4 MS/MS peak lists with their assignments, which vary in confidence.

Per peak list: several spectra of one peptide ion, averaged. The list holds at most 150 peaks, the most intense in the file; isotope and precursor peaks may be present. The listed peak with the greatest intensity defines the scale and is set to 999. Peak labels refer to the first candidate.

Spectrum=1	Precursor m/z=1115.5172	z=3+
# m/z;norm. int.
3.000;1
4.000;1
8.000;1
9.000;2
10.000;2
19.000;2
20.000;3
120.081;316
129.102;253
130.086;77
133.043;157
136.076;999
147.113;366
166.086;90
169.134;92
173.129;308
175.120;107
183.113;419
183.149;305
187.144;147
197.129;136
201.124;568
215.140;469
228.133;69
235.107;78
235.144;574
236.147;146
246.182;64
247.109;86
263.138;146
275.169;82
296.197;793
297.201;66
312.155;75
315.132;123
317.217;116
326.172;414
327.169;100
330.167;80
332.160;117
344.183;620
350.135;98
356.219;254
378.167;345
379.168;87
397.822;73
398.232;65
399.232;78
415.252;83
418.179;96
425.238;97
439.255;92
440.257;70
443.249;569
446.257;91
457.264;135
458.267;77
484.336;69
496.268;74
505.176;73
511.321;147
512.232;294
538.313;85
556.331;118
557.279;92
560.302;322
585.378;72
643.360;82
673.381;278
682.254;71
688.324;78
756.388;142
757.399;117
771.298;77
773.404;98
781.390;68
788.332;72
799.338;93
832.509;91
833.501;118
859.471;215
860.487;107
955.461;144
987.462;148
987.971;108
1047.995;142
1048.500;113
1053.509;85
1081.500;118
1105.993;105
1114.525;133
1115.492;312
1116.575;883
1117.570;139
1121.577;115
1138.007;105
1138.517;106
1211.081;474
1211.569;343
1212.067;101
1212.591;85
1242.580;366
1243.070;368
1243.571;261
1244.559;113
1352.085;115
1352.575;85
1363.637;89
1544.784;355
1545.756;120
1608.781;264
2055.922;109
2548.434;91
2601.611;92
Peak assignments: 147.113 -> y1+, 246.182 -> y2+, 317.217 -> y3+, 446.257 -> y4+, 860.487 -> y8+, 987.462 -> y17++, 1138.007 -> y20++, 201.124 -> b2+, 443.249 -> b4+, 556.331 -> b5+, 643.360 -> b6+, 129.102 -> y1-H2O+, 130.086 -> y1-NH3+, 756.388 -> y7-NH3+, 955.461 -> y17-CH4SO++, 1105.993 -> y20-CH4SO++, 183.113 -> b2-H2O+, 296.197 -> b3-H2O+, 425.238 -> b4-H2O+, 538.313 -> b5-H2O+, 173.129 -> a2+, 415.252 -> a4+, 312.155 -> internal ELS-H2O, 326.172 -> internal PID, 330.167 -> internal ELS, 344.183 -> internal TLE, 350.135 -> internal FDS, 356.219 -> internal LEL, 418.179 -> internal LSGC(cam), 457.264 -> internal TLEL, 512.232 -> internal PIDAD, 120.081 -> immonium F, 133.043 -> immonium C(cam), 297.201 -> b3-H2O+ iso1, 458.267 -> internal TLEL iso1, 757.399 -> y7-NH3+ iso1, 987.971 -> y17++ iso1, 1138.517 -> y20++ iso1
Putative peptide: VTLELSGC(cam)PIDADGFC(cam)PM(ox)DKFDSVLN(deam)EAVK
Confidence: fairly high, 90%
Runners-up: none
Chemical formula: C144H226N34O51S3
Intensity explained: 39%
Backbone bonds with an ion: 11 of 29
Protein match: Glucose-1-phosphatase (agp, P19926)
Organism: Escherichia coli

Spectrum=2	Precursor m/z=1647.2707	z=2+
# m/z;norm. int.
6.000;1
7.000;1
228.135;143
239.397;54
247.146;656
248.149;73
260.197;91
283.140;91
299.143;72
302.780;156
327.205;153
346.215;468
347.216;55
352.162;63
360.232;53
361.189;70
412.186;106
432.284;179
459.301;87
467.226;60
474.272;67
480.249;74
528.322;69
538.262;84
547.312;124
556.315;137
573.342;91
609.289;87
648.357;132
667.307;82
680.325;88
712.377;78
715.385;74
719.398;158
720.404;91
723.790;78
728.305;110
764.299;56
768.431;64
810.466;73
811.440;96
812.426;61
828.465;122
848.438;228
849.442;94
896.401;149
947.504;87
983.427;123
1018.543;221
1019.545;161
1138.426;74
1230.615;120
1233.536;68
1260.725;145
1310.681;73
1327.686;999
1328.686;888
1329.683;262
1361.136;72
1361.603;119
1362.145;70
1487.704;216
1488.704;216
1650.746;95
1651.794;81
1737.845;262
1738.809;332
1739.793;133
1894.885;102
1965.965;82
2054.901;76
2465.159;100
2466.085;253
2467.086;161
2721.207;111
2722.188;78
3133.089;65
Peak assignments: 260.197 -> y2+, 432.284 -> y4+, 547.312 -> y5+, 648.357 -> y6+, 719.398 -> y7+, 848.438 -> y8+, 947.504 -> y9+, 1018.543 -> y10+, 1230.615 -> y12+, 1327.686 -> y13+, 1487.704 -> y14+, 1650.746 -> y15+, 2466.085 -> y23+, 1233.536 -> y23++, 2721.207 -> y26+, 247.146 -> b2+, 346.215 -> b3+, 459.301 -> b4+, 573.342 -> b5+, 828.465 -> b8+, 556.315 -> b5-NH3+, 810.466 -> b8-H2O+, 811.440 -> b8-NH3+, 228.135 -> internal IN, 327.205 -> internal VIN, 360.232 -> internal FVI, 474.272 -> internal FVIN, 480.249 -> internal PPDAV, 609.289 -> internal PPDAVE, 248.149 -> b2+ iso1, 347.216 -> b3+ iso1, 720.404 -> y7+ iso1, 849.442 -> y8+ iso1, 1019.545 -> y10+ iso1, 1328.686 -> y13+ iso1, 1329.683 -> y13+ iso2, 1488.704 -> y14+ iso1, 2467.086 -> y23+ iso1, 2722.188 -> y26+ iso1
Putative peptide: VFVINPGTPN(deam)AEC(cam)GVSYC(cam)PPDAVEATDTALK
Confidence: high, 99%
Runners-up: none
Chemical formula: C143H221N35O50S2
Intensity explained: 68%
Backbone bonds with an ion: 17 of 30
Protein match: Fe/S biogenesis protein NfuA (nfuA, P63020)
Organism: Escherichia coli

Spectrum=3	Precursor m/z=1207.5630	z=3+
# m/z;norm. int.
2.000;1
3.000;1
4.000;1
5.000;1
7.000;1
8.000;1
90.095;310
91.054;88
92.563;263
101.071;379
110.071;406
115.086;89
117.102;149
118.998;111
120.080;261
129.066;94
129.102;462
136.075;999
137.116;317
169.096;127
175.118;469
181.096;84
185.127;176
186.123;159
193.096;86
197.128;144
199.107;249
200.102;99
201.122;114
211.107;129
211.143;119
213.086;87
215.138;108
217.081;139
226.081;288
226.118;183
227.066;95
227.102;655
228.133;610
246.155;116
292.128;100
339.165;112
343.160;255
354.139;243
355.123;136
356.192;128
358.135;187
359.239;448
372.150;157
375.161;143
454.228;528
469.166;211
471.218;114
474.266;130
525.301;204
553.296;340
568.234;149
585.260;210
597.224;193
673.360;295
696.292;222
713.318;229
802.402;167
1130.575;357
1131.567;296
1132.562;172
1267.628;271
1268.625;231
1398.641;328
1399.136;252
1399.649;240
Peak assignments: 175.118 -> y1+, 246.155 -> y2+, 359.239 -> y3+, 474.266 -> y4+, 673.360 -> y6+, 802.402 -> y7+, 1130.575 -> y10+, 1267.628 -> y11+, 228.133 -> b2+, 343.160 -> b3+, 471.218 -> b4+, 585.260 -> b5+, 713.318 -> b6+, 211.107 -> b2-NH3+, 568.234 -> b5-NH3+, 696.292 -> b6-NH3+, 185.127 -> internal IA, 199.107 -> internal PE-CO, 200.102 -> internal AQ, 201.122 -> internal SL, 211.143 -> internal IP, 227.102 -> internal PE, 292.128 -> internal YQ, 356.192 -> internal NQI, 358.135 -> internal DQN, 372.150 -> internal QDQ, 101.071 -> immonium Q, 110.071 -> immonium H, 136.075 -> immonium Y, 1131.567 -> y10+ iso1, 1132.562 -> y10+ iso2, 1268.625 -> y11+ iso1
Putative peptide: VQDQNQIPELN(deam)VYQCGTYQMHSLQEAQDIAR
Confidence: fairly high, 90%
Runners-up: none
Chemical formula: C153H238N44O54S2
Intensity explained: 57%
Backbone bonds with an ion: 13 of 30
Protein match: S-ribosylhomocysteine lyase (luxS, P45578)
Organism: Escherichia coli

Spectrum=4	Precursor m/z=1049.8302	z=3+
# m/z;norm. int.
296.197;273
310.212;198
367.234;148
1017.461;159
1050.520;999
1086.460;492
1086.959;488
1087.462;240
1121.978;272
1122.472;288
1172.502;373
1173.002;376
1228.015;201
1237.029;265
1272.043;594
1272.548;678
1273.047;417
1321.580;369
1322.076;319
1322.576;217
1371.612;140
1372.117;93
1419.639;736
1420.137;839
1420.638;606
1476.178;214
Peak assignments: 1017.461 -> y9+, 1086.460 -> y19++, 1121.978 -> y20++, 1172.502 -> y21++, 1272.043 -> y23++, 1321.580 -> y24++, 1419.639 -> y26++, 1476.178 -> y27++, 310.212 -> b3+, 1228.015 -> y22-NH3++, 296.197 -> internal PVV, 367.234 -> internal PVVA, 1086.959 -> y19++ iso1, 1087.462 -> y19++ iso2, 1122.472 -> y20++ iso1, 1173.002 -> y21++ iso1, 1272.548 -> y23++ iso1, 1273.047 -> y23++ iso2, 1322.076 -> y24++ iso1, 1322.576 -> y24++ iso2, 1420.137 -> y26++ iso1, 1420.638 -> y26++ iso2
Putative peptide: VPLPVVAQTAPEQQEENNADNRDN(deam)GGMPR
Confidence: medium, 65%
Runners-up: VPLPVVAQTAPEQQEENNADN(deam)RDNGGMPR (very low, 15%); anything else (very low, 20%)

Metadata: Organism(s): Escherichia coli. Fragmentation: HCD.